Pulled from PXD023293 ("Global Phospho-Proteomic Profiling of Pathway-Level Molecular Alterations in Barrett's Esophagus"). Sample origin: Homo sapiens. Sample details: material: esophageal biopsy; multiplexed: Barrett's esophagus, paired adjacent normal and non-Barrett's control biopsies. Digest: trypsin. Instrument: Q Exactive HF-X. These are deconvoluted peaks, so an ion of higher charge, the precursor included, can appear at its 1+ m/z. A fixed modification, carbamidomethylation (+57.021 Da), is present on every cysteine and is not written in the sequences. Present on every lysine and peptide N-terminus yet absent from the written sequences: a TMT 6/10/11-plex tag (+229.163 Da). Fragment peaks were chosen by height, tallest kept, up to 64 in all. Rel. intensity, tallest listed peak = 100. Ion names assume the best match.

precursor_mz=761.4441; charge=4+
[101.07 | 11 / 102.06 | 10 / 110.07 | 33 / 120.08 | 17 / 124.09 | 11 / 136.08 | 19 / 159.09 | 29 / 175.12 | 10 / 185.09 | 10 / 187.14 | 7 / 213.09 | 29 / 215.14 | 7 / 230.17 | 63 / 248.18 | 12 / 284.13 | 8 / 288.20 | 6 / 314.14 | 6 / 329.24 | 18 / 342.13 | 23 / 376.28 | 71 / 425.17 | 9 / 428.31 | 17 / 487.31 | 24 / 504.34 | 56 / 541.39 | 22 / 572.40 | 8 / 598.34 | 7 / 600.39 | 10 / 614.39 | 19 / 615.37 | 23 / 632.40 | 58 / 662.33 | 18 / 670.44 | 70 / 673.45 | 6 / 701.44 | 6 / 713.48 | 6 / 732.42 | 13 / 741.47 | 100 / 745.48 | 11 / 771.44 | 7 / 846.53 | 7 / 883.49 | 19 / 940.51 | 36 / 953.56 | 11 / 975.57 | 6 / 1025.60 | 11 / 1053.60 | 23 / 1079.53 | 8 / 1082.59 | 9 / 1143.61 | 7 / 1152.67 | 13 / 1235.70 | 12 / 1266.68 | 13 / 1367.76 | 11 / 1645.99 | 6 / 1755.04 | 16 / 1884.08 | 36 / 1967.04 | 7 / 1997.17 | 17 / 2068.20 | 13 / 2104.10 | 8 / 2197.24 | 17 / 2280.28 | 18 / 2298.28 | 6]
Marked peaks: 376.28 = y1+ +K, 504.34 = y2+ +Q, 632.40 = y3+ +Q, 745.48 = y4+ +L, 846.53 = y5+ +T, 975.57 = y6+ +E, 1645.99 = y10+, 329.24 = b1+ +V, 428.31 = b2+ +V, 541.39 = b3+ +L, 670.44 = b4+ +E, 741.47 = b5+ +A, 953.56 = b7+ +PD, 1082.59 = b8+ +E, 1755.04 = b12+, 1884.08 = b13+ +E, 1997.17 = b14+ +L, 2068.20 = b15+ +A, 2197.24 = b16+ +E, 2298.28 = b17+ +T, 487.31 = y2-NH3+, 614.39 = y3-H2O+, 615.37 = y3-NH3+, 1266.68 = b10-H2O+, 1025.60 = b15-H2O++, 2280.28 = b17-H2O+, 713.48 = a5+, 185.09 = int. PD-CO, 187.14 = int. TL-CO, 213.09 = int. PD, 215.14 = int. TL, 284.13 = int. APD, 342.13 = int. PDE, 572.40 = int. TLK, 600.39 = int. LKE, 673.45 = int. TTLK, 701.44 = int. TLKE, 101.07 = imm(Q), 102.06 = imm(E), 230.17 = tag ion
Candidate sequences: {"VVLEAPDETTLKELAETLQQK": "confident"}
PTMs: only the fixed ones; Calculated monoisotopic mass: 3041.7469 Da; Precursor mass error: +0.1 ppm; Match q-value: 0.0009; Organism: Homo sapiens; Residues the ladder does not order: P6-D7, T9-L11